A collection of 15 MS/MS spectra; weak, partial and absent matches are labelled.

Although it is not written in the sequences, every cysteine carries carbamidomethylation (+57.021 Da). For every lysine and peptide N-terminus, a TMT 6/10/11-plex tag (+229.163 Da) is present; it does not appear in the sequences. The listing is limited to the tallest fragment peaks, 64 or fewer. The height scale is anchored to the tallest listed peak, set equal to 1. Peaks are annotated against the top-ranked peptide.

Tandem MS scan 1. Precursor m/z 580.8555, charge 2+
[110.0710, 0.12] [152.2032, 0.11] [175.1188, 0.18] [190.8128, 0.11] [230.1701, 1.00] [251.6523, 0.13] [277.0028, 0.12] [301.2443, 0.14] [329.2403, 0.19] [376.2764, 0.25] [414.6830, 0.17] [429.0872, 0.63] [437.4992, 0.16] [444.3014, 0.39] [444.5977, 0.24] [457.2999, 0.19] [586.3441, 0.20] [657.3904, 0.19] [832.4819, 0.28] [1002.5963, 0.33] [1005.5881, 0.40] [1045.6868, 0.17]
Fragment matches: none
Match: unidentified

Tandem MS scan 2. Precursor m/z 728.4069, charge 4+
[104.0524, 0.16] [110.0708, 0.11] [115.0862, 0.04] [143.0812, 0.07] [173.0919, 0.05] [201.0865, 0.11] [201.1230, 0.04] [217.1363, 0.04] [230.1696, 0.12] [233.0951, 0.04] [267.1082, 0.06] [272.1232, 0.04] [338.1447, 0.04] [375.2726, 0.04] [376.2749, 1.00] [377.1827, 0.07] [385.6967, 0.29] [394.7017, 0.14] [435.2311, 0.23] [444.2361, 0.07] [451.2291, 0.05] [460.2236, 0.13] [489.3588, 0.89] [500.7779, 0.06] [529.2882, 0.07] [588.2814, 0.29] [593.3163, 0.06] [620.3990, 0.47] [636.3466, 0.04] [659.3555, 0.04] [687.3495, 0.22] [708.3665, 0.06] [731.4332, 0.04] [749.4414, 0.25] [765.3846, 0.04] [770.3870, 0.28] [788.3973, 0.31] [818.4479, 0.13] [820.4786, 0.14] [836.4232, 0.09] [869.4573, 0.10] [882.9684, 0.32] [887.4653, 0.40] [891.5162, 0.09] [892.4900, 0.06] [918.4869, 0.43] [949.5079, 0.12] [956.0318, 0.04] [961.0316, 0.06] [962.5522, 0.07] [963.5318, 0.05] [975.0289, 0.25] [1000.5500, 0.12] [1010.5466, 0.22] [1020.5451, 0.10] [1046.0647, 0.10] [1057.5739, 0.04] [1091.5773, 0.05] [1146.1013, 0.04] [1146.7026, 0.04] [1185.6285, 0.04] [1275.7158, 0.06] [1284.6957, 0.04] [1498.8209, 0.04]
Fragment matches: 376.2749 [y1+ +K], 489.3588 [y2+ +L], 620.3990 [y3+ +M], 749.4414 [y4+ +E], 820.4786 [y5+ +A], 891.5162 [y6+ +A], 962.5522 [y7+ +A], 1275.7158 [y10+ +EAL], 956.0318 [y17++], 460.2236 [b2+ +DD], 588.2814 [b3+ +Q], 687.3495 [b4+ +V], 788.3973 [b5+ +T], 887.4653 [b6+ +V], 1000.5500 [b7+ +I], 1057.5739 [b8+ +G], 1185.6285 [b10+ +AG], 1284.6957 [b11+ +V], 1498.8209 [b13+ +TL], 818.4479 [b14++ +H], 882.9684 [b15++ +E], 918.4869 [b16++ +A], 975.0289 [b17++ +L], 1010.5466 [b18++ +A], 1046.0647 [b19++ +A], 1146.1013 [b21++ +AE], 731.4332 [y4-H2O+], 770.3870 [b5-H2O+], 869.4573 [b6-H2O+], 659.3555 [a4+], 115.0862 [int AA-CO], 143.0812 [int AA], 173.0919 [int EA-CO], 201.0865 [int EA], 201.1230 [int VT], 267.1082 [int HE], 272.1232 [int AAE], 338.1447 [int HEA], 451.2291 [int LHEA], 104.0524 [immonium M], 110.0708 [immonium H], 230.1696 [cleaved tag]
Match: DDQVTVIGAGVTLHEALAAAEMLK
P(correct): 99%
Chemical formula: C122[13C]8H218N30[15N]2O40S
Monoisotopic mass: 2909.5938 Da
Share of listed intensity explained: 80%
Species: Rattus norvegicus
Order taken from the database: D1-D2, A9-G10, T12-L13

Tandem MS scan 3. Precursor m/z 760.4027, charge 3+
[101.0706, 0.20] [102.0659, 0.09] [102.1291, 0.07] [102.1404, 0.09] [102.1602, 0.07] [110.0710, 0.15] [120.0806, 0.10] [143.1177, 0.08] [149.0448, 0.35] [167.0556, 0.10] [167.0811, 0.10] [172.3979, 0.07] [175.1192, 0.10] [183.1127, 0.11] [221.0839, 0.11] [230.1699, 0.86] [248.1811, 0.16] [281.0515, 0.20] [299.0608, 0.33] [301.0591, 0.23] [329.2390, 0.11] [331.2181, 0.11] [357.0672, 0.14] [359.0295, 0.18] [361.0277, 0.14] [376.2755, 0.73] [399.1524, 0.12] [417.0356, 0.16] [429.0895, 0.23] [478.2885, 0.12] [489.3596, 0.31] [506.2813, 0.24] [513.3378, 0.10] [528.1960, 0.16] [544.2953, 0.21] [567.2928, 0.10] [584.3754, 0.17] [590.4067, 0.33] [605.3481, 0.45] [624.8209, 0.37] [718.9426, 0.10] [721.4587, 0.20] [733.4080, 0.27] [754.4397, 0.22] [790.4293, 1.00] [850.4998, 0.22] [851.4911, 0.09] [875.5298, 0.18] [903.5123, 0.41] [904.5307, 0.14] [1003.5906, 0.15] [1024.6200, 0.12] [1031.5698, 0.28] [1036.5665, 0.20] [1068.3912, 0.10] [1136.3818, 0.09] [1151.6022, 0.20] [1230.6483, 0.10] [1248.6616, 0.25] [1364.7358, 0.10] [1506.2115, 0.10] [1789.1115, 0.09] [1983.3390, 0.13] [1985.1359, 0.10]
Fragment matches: none
Match: no confident match

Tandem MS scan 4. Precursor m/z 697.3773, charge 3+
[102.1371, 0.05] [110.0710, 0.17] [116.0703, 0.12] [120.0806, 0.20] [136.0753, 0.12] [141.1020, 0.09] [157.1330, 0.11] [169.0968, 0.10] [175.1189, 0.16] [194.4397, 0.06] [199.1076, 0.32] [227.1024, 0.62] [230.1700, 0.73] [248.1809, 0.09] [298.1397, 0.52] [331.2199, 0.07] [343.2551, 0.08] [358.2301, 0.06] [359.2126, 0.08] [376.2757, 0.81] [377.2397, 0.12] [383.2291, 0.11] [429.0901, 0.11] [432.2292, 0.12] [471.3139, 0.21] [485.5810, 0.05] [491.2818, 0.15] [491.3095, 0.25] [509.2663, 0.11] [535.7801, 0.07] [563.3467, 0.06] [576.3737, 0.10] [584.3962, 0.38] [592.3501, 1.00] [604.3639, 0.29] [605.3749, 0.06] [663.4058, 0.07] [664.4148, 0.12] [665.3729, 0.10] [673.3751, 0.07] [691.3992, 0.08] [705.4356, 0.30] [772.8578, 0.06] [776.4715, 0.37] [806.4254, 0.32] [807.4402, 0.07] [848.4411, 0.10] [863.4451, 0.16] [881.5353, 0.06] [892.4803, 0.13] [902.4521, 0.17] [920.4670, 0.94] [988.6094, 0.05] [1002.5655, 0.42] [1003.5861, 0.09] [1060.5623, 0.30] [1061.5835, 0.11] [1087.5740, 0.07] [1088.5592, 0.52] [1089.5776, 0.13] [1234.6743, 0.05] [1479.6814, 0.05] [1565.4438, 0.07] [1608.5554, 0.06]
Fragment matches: none
Match: no reliable match

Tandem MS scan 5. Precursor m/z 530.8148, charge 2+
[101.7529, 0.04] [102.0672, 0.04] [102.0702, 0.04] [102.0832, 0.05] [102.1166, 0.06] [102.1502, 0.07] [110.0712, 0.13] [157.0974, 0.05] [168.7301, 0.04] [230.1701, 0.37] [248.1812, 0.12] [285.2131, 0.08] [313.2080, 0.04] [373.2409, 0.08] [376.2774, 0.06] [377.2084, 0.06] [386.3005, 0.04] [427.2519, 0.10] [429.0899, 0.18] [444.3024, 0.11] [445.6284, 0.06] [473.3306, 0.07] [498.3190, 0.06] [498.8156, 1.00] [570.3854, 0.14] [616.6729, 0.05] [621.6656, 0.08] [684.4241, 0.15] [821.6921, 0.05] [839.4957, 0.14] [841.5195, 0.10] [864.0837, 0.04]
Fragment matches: none
Match: unknown

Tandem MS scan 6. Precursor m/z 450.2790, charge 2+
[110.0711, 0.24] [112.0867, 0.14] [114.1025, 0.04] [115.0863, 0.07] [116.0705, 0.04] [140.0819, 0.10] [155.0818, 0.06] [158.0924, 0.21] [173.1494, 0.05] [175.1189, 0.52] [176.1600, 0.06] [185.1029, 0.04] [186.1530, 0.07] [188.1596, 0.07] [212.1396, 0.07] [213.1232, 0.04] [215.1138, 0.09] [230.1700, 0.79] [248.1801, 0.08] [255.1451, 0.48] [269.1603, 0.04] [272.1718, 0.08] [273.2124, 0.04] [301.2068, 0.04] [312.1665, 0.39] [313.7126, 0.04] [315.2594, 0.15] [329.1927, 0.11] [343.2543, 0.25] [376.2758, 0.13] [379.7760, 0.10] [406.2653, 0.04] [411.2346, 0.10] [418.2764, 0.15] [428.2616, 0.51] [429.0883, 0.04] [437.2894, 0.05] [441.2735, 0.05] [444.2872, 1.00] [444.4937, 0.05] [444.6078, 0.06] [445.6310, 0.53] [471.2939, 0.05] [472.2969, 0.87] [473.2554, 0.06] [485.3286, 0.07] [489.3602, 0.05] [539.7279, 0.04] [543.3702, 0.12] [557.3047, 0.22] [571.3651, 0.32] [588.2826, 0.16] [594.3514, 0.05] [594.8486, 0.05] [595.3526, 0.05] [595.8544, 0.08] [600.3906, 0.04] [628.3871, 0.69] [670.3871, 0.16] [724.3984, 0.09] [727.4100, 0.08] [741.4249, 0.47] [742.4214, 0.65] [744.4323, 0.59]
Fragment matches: none
Match: no reliable match

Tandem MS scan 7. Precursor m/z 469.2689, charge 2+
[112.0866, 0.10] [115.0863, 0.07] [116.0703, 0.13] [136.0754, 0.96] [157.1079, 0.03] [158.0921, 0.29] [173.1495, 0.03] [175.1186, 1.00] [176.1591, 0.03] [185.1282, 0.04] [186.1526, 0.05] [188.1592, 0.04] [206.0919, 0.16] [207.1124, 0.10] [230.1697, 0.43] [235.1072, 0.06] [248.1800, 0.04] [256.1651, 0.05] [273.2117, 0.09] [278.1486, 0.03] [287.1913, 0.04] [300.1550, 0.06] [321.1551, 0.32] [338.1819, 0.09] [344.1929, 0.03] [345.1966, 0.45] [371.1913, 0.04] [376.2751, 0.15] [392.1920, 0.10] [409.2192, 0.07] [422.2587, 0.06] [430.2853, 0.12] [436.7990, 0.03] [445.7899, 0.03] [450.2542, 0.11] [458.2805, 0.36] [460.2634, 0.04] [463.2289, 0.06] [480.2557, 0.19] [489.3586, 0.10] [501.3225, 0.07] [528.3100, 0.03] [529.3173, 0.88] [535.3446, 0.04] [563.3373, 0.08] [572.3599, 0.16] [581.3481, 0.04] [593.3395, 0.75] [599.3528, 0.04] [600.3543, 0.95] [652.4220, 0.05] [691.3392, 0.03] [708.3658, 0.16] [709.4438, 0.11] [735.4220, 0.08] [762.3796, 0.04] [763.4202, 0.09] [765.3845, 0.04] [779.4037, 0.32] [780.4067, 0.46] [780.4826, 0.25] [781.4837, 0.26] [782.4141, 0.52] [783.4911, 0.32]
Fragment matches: none
Match: no confident match

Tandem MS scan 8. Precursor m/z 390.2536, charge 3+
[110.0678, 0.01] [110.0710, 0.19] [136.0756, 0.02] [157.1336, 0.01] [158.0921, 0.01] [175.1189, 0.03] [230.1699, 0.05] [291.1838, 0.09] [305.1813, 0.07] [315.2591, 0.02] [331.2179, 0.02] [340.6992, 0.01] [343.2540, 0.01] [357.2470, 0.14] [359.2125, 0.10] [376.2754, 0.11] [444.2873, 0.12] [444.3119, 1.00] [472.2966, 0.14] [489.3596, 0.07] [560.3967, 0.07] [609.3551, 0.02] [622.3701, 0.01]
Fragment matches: 175.1189 [y1+ +R], 444.3119 [y3+ +RL], 359.2125 [b1+ +E], 472.2966 [b2+ +L], 158.0921 [y1-NH3+], 331.2179 [a1+], 230.1699 [cleaved tag]
Match: ELPRRLR
P(correct): 45%

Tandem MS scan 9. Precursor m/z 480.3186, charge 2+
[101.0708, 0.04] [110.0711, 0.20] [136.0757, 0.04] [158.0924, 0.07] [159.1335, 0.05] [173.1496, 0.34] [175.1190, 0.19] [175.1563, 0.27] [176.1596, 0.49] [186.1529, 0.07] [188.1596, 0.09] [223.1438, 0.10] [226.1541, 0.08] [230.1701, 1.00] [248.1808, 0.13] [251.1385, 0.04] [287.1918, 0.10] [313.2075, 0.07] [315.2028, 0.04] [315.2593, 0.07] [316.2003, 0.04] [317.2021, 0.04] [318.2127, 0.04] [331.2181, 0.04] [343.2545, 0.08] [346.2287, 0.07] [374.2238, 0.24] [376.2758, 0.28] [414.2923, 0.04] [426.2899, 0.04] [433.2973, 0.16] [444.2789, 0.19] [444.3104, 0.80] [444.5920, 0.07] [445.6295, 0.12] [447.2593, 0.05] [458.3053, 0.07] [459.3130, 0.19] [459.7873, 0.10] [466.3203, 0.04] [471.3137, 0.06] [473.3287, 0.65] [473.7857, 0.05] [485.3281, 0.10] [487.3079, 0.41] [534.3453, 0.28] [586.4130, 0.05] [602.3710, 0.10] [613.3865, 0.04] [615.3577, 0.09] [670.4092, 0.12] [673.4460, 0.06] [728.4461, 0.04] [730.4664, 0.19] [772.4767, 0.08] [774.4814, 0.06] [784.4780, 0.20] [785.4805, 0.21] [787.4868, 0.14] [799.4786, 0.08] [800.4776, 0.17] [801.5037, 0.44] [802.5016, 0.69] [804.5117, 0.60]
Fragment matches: none
Match: none found

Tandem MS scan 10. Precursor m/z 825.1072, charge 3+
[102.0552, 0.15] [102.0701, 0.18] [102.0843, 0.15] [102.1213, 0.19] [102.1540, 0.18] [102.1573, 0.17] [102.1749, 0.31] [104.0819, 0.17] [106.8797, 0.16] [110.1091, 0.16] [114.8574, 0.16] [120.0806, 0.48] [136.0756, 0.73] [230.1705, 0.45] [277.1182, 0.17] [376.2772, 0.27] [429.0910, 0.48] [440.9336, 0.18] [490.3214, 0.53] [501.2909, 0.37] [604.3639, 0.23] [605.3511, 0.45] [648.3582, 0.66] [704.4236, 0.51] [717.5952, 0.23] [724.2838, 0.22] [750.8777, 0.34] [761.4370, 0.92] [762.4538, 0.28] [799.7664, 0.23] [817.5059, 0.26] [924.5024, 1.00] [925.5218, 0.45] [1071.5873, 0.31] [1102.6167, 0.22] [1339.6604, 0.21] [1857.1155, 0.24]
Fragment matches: none
Match: no peptide assigned

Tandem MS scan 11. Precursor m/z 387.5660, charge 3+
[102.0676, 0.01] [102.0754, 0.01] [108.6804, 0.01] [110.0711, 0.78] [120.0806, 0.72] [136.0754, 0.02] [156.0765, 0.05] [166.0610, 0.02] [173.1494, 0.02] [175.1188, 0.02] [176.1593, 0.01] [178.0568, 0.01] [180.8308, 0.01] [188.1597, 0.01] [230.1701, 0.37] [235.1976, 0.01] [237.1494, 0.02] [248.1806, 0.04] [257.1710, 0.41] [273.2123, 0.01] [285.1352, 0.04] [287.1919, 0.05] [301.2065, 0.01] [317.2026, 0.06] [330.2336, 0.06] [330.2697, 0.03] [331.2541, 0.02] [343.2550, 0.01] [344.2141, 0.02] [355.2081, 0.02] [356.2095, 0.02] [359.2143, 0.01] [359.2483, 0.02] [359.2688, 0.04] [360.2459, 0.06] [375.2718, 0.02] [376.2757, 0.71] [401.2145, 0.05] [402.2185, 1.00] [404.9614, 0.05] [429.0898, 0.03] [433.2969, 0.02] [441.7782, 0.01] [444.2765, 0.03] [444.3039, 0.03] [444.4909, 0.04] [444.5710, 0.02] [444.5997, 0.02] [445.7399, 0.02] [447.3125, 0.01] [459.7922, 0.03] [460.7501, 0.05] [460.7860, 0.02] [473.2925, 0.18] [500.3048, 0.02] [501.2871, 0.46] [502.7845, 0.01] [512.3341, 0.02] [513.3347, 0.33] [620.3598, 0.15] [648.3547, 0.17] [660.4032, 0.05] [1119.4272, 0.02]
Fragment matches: none
Match: unidentified

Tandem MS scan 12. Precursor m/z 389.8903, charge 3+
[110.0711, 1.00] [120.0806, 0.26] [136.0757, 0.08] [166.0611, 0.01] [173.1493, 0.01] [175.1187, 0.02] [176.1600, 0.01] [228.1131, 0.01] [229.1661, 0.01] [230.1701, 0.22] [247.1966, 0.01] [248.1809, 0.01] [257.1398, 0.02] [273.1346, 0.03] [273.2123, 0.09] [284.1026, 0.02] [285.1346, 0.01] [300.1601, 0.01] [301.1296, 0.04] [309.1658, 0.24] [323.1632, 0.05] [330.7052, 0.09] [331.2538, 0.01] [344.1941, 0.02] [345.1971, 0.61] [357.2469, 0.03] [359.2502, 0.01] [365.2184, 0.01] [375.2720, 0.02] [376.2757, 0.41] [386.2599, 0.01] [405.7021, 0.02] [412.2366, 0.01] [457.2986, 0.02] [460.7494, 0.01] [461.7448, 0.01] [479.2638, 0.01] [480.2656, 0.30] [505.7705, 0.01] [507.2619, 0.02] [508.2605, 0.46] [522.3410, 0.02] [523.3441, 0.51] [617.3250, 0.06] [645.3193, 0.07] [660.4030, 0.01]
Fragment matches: none
Match: no confident match

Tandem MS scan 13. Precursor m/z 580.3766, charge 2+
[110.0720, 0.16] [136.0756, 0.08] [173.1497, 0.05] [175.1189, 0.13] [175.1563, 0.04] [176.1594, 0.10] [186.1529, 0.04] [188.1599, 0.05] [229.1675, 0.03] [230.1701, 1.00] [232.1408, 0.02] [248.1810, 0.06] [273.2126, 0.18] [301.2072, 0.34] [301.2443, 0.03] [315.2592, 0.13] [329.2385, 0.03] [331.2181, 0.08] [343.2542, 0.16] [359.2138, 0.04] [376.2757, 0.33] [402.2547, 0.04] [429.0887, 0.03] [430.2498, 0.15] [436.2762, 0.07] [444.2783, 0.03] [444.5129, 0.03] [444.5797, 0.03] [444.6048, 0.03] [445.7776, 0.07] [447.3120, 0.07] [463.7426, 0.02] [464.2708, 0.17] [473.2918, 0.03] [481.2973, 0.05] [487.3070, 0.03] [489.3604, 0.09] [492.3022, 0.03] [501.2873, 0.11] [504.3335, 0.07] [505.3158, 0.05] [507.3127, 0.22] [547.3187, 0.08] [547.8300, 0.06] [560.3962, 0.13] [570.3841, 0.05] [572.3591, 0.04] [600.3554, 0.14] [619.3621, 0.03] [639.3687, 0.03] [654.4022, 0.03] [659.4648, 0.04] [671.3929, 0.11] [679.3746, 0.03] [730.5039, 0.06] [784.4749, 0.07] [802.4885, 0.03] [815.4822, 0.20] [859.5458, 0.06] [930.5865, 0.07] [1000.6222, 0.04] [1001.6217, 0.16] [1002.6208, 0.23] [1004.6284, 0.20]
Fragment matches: 376.2757 [y1+ +K], 489.3604 [y2+ +L], 560.3962 [y3+ +A], 659.4648 [y4+ +V], 730.5039 [y5+ +A], 859.5458 [y6+ +E], 301.2072 [b1+ +A], 430.2498 [b2+ +E], 501.2873 [b3+ +A], 600.3554 [b4+ +V], 671.3929 [b5+ +A], 784.4749 [b6+ +L], 273.2126 [a1+], 402.2547 [a2+], 473.2918 [a3+], 572.3591 [a4+], 230.1701 [cleaved tag]
Match: AEAVALK
P(correct): 90%
Chemical formula: C47[13C]8H96N10[15N]2O14
Monoisotopic mass: 1158.7378 Da
Share of listed intensity explained: 46%
Species: Rattus norvegicus
Order taken from the database: none

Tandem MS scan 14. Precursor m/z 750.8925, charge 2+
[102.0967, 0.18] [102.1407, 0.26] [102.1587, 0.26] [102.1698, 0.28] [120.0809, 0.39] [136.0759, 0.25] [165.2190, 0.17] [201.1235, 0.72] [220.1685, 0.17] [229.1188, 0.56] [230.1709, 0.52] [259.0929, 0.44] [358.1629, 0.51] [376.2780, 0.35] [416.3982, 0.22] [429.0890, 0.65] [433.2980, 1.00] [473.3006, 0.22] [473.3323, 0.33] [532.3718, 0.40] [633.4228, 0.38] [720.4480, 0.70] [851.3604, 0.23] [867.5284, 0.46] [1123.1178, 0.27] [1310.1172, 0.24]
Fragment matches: none
Match: none found

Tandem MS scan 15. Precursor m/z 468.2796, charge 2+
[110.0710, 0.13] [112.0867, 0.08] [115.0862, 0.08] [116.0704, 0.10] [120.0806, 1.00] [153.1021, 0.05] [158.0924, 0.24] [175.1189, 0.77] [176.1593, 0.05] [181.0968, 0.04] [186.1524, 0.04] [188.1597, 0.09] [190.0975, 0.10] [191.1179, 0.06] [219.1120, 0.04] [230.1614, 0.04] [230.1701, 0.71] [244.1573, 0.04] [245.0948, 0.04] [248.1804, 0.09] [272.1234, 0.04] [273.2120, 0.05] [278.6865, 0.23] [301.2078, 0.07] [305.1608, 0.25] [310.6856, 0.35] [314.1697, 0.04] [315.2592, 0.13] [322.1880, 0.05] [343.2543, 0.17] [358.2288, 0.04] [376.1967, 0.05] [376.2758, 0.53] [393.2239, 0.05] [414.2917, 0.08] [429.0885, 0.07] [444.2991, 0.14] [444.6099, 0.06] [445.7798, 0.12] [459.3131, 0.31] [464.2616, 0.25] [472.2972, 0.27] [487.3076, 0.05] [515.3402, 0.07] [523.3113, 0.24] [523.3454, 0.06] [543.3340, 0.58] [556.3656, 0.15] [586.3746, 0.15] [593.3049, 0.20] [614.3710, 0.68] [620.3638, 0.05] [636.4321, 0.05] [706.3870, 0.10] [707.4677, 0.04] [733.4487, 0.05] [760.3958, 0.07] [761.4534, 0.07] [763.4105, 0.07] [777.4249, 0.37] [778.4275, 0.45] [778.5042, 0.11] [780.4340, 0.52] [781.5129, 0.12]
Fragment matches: none
Match: unidentified

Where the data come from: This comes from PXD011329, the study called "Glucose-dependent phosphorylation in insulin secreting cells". Sample source (organism): Rattus norvegicus. The proteins underwent trypsin digestion. Mass spectrometer: LTQ Orbitrap Elite.